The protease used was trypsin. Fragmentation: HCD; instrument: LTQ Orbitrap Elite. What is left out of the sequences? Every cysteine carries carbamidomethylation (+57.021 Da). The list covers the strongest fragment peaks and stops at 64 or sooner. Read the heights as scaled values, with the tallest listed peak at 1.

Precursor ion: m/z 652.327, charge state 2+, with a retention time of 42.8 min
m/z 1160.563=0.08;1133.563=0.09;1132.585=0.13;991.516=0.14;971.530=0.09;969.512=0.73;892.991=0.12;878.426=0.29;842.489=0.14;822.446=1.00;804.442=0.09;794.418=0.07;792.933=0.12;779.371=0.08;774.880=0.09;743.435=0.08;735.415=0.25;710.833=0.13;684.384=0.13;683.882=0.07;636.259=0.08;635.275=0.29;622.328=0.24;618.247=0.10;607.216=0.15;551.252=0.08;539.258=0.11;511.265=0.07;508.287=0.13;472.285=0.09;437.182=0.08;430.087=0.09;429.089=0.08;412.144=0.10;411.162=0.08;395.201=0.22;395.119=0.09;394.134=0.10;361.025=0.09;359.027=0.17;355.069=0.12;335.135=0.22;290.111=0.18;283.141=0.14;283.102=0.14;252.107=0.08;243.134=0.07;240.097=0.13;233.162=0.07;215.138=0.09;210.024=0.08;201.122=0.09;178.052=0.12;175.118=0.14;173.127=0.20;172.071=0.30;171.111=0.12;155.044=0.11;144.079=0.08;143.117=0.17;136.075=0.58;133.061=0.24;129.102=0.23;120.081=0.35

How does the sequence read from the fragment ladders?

For the precursor at m/z 652.327 in charge state 2+, the neutral mass is 1302.639 Da.

y series, read from the C-terminus, beginning at water plus a proton (19.018):
y1 175.118: +156.100 = R
y3 395.201: +220.083 = a gap consistent with G + Y
y4 508.287: +113.086 = L/I
y5 622.328: +114.041 = N
y6 735.415: +113.087 = L/I
y7 822.446: +87.031 = S
y8 969.512: +147.066 = F
y9 1132.585: +163.073 = Y
Delta (MH+ - last y): 171.06 = a gap consistent with G + N

Stepping through the b ions from the N-terminus, beginning from a proton (1.007):
b2 172.071: +171.064 = a gap consistent with G + N
b3 335.135: +163.064 = Y

Sequence with mass gaps: (171.064 Da)YFSLNL(220.083 Da)R. Mass does not tell L from I, so L stands for either.

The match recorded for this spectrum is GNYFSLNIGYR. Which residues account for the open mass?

171.064 = GN (calculated 171.064)
220.083 = GY (calculated 220.085)
Whole peptide: calculated 1302.636 Da, measured 1302.639.

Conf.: 90%
Assigned peaks:
y1+ 175.118
y3+ 395.201
y4+ 508.287
y5+ 622.328
y6+ 735.415
y7+ 822.446
y8+ 969.512
y9+ 1132.585
b2+ 172.071
b3+ 335.135
y7-H2O+ 804.442
b2-NH3+ 155.044
IG-CO internal 143.117
IG internal 171.111
SL-CO internal 173.127
SL internal 201.122
immonium F 120.081
immonium Y 136.075